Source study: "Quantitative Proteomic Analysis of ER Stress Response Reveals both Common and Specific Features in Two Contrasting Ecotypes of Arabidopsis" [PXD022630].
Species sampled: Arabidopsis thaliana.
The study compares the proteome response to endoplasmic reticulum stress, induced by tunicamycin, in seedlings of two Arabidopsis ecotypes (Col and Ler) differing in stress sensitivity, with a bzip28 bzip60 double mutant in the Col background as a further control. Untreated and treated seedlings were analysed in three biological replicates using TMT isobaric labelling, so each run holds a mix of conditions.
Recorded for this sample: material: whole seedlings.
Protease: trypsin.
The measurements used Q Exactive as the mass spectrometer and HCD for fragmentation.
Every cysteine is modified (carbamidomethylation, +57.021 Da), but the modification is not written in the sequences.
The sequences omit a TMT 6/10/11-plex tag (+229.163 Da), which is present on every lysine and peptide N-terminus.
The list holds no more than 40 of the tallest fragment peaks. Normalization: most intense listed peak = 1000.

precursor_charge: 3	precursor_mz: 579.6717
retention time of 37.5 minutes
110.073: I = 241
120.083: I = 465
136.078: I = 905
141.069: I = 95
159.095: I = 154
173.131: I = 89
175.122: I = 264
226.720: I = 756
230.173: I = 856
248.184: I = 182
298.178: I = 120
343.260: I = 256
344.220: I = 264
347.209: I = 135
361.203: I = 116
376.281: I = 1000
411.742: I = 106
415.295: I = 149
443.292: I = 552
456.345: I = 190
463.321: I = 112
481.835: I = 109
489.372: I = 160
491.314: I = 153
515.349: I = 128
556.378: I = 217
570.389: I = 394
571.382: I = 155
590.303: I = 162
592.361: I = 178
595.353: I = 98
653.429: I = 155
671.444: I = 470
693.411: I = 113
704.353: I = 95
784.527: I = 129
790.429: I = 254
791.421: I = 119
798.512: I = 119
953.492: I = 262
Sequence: LINTLYSLNEATR, very high
PTMs: only the fixed ones
Chemical formula: C74[13C]4H130N19[15N]O24
Error: +15.0 ppm
Share of listed intensity explained: 45%
Cleavages seen: 9 of 12
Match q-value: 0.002
Measured neutral mass: 1735.993 Da
Order not fixed by the main ion series: S7-L8, N9-E10, A11-T12
Explained peaks: immonium Y at 136.078, y1 at 175.122, whole tag at 230.173, b1 at 343.260, y3 at 347.209, b2 at 456.345, b3 at 570.389, b3 isotope at 571.382, y5 at 590.303, b4-H2O at 653.429, b4 at 671.444, b5 at 784.527, y7 at 790.429, y7 isotope at 791.421, y8 at 953.492